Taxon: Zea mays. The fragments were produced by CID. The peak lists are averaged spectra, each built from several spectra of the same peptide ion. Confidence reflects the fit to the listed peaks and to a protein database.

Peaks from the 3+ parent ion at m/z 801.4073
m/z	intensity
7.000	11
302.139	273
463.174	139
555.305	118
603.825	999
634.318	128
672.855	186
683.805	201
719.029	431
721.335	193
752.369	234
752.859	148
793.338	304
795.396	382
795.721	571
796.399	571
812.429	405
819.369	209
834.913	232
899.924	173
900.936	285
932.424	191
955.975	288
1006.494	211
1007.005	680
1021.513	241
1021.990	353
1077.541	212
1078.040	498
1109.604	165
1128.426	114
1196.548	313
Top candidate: FTAATLEHGMHPPISPKPEWR [probable, 90%]
Molecular formula: C110H164N30O29S
Calculated mass: 2401.2001 Da
Bonds covered: 9 of 20
Annotated peaks: 302.139 -> b3-H2O; 555.305 -> y9 2+; 603.825 -> y10 2+; 752.369 -> b14 2+; 752.859 -> b14 2+ 13C; 795.396 -> prec-H2O 3+; 795.721 -> prec-NH3 3+; 812.429 -> y6; 834.913 -> y14 2+; 899.924 -> b17-NH3 2+; 955.975 -> y16 2+; 1006.494 -> y17 2+; 1021.513 -> b19 2+; 1077.541 -> y19 2+; 1078.040 -> y19 2+ 13C; 1109.604 -> y9; 1196.548 -> b11